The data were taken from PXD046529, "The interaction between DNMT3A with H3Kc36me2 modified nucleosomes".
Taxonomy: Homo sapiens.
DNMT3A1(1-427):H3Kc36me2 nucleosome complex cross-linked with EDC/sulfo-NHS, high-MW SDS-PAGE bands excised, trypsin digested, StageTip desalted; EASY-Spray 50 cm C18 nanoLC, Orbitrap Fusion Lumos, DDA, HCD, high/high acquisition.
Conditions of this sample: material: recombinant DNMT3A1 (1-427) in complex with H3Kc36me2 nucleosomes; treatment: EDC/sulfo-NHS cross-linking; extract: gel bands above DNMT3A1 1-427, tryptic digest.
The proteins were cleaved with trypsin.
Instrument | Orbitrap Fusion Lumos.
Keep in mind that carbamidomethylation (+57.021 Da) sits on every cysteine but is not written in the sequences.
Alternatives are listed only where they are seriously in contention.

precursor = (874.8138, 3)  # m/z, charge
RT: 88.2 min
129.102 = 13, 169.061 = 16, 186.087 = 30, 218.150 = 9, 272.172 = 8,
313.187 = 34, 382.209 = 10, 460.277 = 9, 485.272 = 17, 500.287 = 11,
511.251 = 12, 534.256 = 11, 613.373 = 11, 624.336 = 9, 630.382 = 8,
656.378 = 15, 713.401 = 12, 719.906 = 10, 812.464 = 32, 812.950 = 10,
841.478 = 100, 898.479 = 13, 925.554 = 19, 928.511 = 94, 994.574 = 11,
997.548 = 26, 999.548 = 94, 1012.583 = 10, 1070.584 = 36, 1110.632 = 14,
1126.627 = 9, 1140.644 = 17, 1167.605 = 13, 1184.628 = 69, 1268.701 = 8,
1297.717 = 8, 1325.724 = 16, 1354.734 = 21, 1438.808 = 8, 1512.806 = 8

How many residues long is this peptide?
It has 26 residues.

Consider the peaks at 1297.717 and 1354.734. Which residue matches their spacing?
Gap: 57.017 | Match: glycine (G) | Residue mass: 57.021

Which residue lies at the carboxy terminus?
Lysine, written K.

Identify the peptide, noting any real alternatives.
GQPSKPFVGVLSAGINAASPNK[Acetyl]ELAK, probability 90%

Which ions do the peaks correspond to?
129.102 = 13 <y1-H2O>, 169.061 = 16 <b2-NH3>, 186.087 = 30 <b2>, 218.150 = 9 <y2>, 272.172 = 8 <none>,
313.187 = 34 <int(PSK)>, 382.209 = 10 <int(PNK[Acetyl])>, 460.277 = 9 <y4>, 485.272 = 17 <none>, 500.287 = 11 <int(PFVGV)>,
511.251 = 12 <int(PNK[Acetyl]E)>, 534.256 = 11 <none>, 613.373 = 11 <int(PFVGVL)>, 624.336 = 9 <int(PNK[Acetyl]EL)>, 630.382 = 8 <y5>,
656.378 = 15 <int(PSKPFV)>, 713.401 = 12 <none>, 719.906 = 10 <b15 2+>, 812.464 = 32 <none>, 812.950 = 10 <none>,
841.478 = 100 <y7>, 898.479 = 13 <b9>, 925.554 = 19 <none>, 928.511 = 94 <y8>, 994.574 = 11 <none>,
997.548 = 26 <b10>, 999.548 = 94 <y9>, 1012.583 = 10 <none>, 1070.584 = 36 <y10>, 1110.632 = 14 <b11>,
1126.627 = 9 <none>, 1140.644 = 17 <none>, 1167.605 = 13 <y11-NH3>, 1184.628 = 69 <y11>, 1268.701 = 8 <b13>,
1297.717 = 8 <y12>, 1325.724 = 16 <b14>, 1354.734 = 21 <y13>, 1438.808 = 8 <b15>, 1512.806 = 8 <y15>

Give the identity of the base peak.
Identity of m/z 841.478: y7 - the last 7 residues (PNKELAK), charge 1+.

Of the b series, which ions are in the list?
b2, b9, b10, b11, b13, b14 and b15.